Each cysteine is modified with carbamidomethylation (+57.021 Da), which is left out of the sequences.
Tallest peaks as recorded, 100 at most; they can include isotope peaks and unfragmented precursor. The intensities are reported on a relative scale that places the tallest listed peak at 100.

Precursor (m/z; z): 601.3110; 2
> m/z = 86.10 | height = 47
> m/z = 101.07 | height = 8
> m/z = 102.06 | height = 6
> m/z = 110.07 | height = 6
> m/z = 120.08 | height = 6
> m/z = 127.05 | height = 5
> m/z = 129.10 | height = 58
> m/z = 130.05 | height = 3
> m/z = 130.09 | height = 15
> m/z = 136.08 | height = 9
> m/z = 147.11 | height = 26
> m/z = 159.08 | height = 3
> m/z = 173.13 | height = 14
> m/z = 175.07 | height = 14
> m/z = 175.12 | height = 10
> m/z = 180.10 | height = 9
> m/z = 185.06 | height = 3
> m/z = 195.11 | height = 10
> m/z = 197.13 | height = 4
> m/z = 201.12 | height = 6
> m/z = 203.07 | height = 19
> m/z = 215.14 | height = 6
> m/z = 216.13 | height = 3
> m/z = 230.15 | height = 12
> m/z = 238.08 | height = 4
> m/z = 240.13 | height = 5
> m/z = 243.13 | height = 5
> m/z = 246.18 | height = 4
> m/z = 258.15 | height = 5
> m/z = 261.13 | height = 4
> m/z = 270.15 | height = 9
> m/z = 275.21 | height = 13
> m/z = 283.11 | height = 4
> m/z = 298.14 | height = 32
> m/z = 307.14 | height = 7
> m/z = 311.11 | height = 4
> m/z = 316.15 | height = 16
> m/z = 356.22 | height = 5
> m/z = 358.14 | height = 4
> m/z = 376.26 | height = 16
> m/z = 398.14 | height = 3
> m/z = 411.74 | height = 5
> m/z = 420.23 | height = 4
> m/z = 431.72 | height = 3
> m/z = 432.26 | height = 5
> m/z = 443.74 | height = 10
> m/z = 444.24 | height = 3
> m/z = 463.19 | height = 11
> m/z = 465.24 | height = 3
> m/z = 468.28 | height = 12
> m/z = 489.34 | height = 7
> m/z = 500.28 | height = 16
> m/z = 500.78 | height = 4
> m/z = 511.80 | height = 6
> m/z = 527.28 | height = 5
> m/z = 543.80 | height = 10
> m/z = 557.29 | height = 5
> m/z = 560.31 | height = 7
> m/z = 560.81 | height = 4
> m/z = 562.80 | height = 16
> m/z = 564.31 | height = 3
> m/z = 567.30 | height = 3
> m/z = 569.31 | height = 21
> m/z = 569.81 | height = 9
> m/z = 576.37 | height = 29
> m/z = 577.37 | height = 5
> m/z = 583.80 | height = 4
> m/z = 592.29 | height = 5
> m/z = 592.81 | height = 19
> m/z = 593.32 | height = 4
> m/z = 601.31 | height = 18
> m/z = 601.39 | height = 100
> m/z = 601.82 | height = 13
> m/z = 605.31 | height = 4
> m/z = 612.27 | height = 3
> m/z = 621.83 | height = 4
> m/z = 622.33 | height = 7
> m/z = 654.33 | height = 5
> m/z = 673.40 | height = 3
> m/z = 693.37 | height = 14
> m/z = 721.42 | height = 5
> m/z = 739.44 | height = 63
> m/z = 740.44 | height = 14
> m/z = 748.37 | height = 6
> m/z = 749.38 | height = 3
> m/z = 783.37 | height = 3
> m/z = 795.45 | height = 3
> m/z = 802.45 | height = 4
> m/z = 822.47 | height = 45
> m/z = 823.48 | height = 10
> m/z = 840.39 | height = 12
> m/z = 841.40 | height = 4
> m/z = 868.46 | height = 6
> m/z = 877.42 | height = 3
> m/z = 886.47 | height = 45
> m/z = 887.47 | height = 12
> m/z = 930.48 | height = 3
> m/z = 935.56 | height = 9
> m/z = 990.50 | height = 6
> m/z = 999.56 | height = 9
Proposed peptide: DSLM[+15.9949]YSLTKK
Confidence: very high
Also possible: none
Monoisotopic mass: 1200.6060 Da; Mass error: +1.2 ppm; Cleavages seen: 9 of 9
What each peak is:
ion	m/z
y1+ +K	147.11
y2+ +K	275.21
y3+ +T	376.26
y4+ +L	489.34
y5+ +S	576.37
y6+ +Y	739.44
y7+ +M[+15.9949]	886.47
y7++	443.74
y8+ +L	999.56
y8++	500.28
y9++ +S	543.80
b2+ +DS	203.07
b3+ +L	316.15
b4+ +M[+15.9949]	463.19
y1-H2O+	129.10
y1-NH3+	130.09
y6-H2O+	721.42
y7-CH4SO+	822.47
y7-H2O+	868.46
y7-CH4SO++	411.74
y8-CH4SO+	935.56
y8-CH4SO++	468.28
y9-CH4SO++	511.80
b2-H2O+	185.06
b3-H2O+	298.14
a2+	175.07
precursor-CH4SO++	569.31
precursor++	601.31
int SL-CO	173.13
int LT-H2O	197.13
int SL	201.12
int LT	215.14
int TK	230.15
int LM[+15.9949]	261.13
int M[+15.9949]Y-CO	283.11
int M[+15.9949]Y	311.11
int M[+15.9949]YS	398.14
int YSLT	465.24
imm L/I	86.10
imm Y	136.08
y7++ iso1	444.24
y8++ iso1	500.78
precursor-CH4SO++ iso1	569.81
y5+ iso1	577.37
precursor++ iso1	601.82
y6+ iso1	740.44
y7-CH4SO+ iso1	823.48
y7+ iso1	887.47

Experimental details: organism=Borreliella burgdorferi. Experimental condition: run type: fraction series; strain: B31-5A4; extract: total proteome, high pH reversed-phase fractionation; fraction: fraction 10.